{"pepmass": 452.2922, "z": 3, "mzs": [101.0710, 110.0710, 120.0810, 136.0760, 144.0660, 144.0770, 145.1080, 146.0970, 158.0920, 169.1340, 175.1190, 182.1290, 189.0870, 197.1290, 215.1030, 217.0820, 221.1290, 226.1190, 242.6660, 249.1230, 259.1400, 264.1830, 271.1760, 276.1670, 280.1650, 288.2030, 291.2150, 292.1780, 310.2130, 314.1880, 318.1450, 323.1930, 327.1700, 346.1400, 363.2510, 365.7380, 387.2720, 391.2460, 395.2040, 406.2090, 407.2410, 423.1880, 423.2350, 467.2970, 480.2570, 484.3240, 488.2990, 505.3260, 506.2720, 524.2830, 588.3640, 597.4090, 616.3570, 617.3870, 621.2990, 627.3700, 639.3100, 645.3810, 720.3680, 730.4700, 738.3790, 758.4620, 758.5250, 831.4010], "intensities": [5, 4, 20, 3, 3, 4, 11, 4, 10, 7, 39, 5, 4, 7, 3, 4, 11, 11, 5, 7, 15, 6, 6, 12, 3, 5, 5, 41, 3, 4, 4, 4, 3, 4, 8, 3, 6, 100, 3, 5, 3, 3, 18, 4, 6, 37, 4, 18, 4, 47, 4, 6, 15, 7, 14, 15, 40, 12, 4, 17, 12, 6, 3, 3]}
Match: (itraq4)-RGVTSILPVLR
Certainty: 99%
Mods: an iTRAQ 4-plex tag on the N-terminus
Formula: C58[13C]3H111N18[15N]O15
Precursor mass error: -2.2 ppm
Matched intensity: 28%
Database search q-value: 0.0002
From protein: Stalled ribosome sensor GCN1 (Gcn1, E9PVA8)
Position in protein: 2259-2269
Neutral mass: 1353.855 Da
Order not shown by the fragments: R1-S5
Labelled peaks: 145.1080 tag ion; 158.0920 y_1-NH3; 175.1190 y_1; 242.6660 y_4++; 271.1760 y_2-NH3; 288.2030 y_2; 310.2130 internal LPV; 314.1880 b_5-H2O++; 323.1930 b_5++; 387.2720 y_3; 467.2970 y_4-NH3; 484.3240 y_4; 597.4090 y_5; 617.3870 a_5; 627.3700 b_5-H2O; 645.3810 b_5; 730.4700 a_6; 758.4620 b_6

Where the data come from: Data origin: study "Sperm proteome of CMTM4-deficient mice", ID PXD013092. Sample from Mus musculus. Recorded for this sample: material: sperm; itraq mix: Cmtm4 knockout and wild type. The proteins had been digested by trypsin. Spectra from Q Exactive.